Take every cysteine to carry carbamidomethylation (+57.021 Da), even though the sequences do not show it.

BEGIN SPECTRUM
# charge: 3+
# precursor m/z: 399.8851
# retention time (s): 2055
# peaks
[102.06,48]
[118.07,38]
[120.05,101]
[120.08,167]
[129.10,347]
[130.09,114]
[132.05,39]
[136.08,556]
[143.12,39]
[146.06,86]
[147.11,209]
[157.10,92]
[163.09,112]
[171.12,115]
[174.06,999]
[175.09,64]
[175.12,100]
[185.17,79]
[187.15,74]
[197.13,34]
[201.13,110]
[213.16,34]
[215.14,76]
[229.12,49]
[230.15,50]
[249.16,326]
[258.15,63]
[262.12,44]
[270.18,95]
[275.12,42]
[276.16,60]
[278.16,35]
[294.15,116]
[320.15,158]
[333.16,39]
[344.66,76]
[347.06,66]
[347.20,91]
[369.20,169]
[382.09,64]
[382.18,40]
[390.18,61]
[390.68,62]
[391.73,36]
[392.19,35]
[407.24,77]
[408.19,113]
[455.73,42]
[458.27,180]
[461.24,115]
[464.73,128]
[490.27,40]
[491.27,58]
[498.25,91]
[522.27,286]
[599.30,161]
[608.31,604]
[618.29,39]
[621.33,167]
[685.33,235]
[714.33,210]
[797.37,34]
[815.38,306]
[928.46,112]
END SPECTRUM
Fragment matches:
- 175.12: y1
- 369.20: y3
- 498.25: y4
- 599.30: y5
- 714.33: y6
- 815.38: y7
- 408.19: y7++
- 928.46: y8
- 464.73: y8++
- 171.12: b2
- 270.18: b3
- 797.37: y7-H2O
- 455.73: y8-H2O++
- 143.12: a2
- 102.06: E immonium
Candidates, best first:
* IGVLTDTEGHR [firm]
Modifications: none; Elemental formula: C50H84N16O18; Calculated mass: 1196.6149 Da; Precursor mass error: +15.4 ppm; Protein: YlaN family protein (RAK27_16795, A0AAW9JXJ4); Protein positions: 61-71; Organism: Carnobacterium maltaromaticum; Residues whose order the peaks leave open: I1-G2, G9-H10

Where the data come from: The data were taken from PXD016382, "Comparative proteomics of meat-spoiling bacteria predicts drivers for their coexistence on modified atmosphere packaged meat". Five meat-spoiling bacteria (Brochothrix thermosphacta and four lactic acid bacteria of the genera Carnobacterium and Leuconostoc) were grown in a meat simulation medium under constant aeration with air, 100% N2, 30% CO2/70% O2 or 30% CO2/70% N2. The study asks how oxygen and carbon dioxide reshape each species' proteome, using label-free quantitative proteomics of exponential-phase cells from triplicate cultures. Sample details: material: bacterial cells; medium: meat simulation medium; time: exponential growth phase. Cleaved with trypsin. Instrument = Q Exactive HF-X; fragmentation = HCD.